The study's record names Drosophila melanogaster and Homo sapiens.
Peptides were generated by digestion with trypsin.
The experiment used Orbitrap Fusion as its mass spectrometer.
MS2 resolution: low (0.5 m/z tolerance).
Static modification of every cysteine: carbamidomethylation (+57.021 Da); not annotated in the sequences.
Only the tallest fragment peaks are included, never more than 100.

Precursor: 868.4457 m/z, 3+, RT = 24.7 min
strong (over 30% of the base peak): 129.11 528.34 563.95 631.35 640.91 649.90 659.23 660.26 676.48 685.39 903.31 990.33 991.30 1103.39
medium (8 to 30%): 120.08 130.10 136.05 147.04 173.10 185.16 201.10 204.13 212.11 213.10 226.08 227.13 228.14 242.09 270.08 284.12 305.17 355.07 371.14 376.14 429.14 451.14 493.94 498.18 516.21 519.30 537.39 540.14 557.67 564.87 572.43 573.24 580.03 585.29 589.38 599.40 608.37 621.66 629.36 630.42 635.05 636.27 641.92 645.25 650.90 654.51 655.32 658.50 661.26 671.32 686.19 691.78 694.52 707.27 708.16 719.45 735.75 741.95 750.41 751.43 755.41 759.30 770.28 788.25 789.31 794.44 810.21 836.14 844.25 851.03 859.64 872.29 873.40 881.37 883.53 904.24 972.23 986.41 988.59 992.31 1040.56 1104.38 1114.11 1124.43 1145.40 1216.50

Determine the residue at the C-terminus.
It is lysine (K).

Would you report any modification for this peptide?
No.

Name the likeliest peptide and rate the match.
  KATSAGATALNSAATALLSDEPGEATGK	99%

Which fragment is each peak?
129.11 = y1-H2O; 147.04 = y1; 204.13 = y2; 284.12 = b3-NH3; 305.17 = y3; 376.14 = y4; 498.18 = b6-H2O; 516.21 = b6; 537.39 = b12^2; 608.37 = b14^2; 649.90 = b15-H2O^2; 659.23 = y7; 660.26 = y7 13C; 685.39 = b16-H2O^2; 759.30 = b9; 770.28 = y8-H2O; 788.25 = y8; 789.31 = y8 13C; 851.03 = b19^2; 903.31 = y9; 904.24 = y9 13C; 986.41 = b11; 990.33 = y10; 991.30 = y10 13C; 1103.39 = y11; 1104.38 = y11 13C; 1216.50 = y12